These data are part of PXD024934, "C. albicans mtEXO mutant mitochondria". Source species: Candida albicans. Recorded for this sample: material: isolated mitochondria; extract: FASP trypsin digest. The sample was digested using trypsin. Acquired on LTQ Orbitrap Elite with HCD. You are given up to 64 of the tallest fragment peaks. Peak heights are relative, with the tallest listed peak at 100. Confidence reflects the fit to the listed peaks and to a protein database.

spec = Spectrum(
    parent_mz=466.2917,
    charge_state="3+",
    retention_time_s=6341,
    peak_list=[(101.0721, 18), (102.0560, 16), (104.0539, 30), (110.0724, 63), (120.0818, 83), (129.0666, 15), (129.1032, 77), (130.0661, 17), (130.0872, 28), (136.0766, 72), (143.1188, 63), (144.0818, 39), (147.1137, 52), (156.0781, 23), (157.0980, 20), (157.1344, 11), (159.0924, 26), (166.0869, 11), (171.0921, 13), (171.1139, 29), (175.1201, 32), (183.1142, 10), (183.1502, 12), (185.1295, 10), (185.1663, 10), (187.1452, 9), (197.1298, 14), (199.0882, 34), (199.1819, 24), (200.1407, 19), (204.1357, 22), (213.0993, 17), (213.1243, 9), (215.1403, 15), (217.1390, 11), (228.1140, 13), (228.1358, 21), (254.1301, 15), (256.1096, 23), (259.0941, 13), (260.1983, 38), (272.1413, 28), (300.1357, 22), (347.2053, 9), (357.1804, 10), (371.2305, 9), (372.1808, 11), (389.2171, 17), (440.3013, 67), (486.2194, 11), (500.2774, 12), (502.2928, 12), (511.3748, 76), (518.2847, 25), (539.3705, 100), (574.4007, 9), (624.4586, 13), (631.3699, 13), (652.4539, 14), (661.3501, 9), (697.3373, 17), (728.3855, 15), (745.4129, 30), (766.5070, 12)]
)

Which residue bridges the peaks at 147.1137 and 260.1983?
The difference is 113.0846, which corresponds to leucine or isoleucine (L/I), residue mass 113.0841.

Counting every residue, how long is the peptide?
Length: 12 residues.

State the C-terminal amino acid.
Lysine, symbol K.

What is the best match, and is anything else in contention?
RLLGVINIEELK (prob. 0.99)

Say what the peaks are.
y1+	147.1137
y2+	260.1983
y4+	518.2847
y5+	631.3699
y6+	745.4129
b4+	440.3013
b5+	539.3705
b6+	652.4539
y1-H2O+	129.1032
y1-NH3+	130.0872
y3-H2O+	371.2305
y4-H2O+	500.2774
y6-NH3+	728.3855
a5+	511.3748
a6+	624.4586
int(NIE)	357.1804
int(IEE)	372.1808
int(NIEE)	486.2194
imm. E	102.0560

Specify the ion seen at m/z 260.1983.
m/z 260.1983 is due to y2+, that is, the last 2 residues (LK), charge 1+.

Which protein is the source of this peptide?
CBS domain-containing protein (CAALFM_C207080CA, Q59Z37), residues 59 to 70.

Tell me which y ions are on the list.
y1, y2, y4, y5 and y6.